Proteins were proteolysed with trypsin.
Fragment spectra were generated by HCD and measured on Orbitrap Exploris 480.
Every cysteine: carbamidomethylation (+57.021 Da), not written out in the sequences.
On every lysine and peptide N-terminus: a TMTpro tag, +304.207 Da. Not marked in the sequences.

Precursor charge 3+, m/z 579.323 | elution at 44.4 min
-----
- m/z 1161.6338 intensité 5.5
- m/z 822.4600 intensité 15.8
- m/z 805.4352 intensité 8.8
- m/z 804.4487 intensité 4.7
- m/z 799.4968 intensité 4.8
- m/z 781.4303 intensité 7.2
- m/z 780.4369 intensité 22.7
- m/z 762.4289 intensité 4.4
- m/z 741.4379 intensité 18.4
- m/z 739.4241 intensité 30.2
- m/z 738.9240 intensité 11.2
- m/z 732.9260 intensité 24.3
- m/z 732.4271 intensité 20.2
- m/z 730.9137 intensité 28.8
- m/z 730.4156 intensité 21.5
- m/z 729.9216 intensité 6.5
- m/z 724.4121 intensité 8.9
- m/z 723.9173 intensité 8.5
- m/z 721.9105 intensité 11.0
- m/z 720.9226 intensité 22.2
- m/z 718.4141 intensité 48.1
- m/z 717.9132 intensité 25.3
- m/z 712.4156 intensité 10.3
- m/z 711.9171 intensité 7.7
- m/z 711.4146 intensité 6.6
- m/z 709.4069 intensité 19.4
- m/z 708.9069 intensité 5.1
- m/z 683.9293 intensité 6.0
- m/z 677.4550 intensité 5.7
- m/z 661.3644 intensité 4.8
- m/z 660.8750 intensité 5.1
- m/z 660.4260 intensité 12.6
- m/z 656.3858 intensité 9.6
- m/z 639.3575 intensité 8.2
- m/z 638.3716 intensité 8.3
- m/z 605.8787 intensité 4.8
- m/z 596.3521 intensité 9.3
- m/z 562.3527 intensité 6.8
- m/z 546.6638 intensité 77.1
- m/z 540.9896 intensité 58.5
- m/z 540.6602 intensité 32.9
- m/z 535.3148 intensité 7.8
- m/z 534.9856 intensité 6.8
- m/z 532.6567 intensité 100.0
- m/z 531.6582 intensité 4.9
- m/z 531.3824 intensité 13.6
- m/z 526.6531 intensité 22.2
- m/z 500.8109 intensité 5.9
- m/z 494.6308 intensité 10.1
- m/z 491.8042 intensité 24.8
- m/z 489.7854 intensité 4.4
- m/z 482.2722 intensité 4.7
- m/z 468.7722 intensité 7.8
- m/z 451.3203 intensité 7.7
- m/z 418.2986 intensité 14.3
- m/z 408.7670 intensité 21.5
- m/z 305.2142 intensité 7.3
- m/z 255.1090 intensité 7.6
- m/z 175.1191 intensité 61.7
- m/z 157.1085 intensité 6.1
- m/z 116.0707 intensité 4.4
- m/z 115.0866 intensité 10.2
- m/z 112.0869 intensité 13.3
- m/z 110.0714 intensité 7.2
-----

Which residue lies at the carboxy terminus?
Arginine, written R.

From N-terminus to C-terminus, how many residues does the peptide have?
11 residues.

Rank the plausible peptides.
LLERPS(+79.97)PIRDR (confidence 0.99)

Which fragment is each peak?
546.66 (p-H3PO4^3); 175.12 (y1); 491.80 (b6-H3PO4^2); 408.77 (b4^2); 822.46 (y7-H3PO4); 418.30 (b1); 531.38 (b2); 112.09 (R-NH3 immonium); 660.43 (b3); 656.39 (y5); 723.92 (b9^2); 638.37 (y5-H2O); 639.36 (y5-NH3); 305.21 (whole tag); 781.43 (b10^2); 157.11 (y1-H2O); 799.50 (b4-NH3); 482.27 (int(PIRD)); 489.79 (y8-H3PO4^2)

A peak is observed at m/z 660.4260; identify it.
m/z 660.4260 is due to b3, that is, the first 3 residues (LLE), charge 1+.

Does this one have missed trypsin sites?
1 missed, following R9.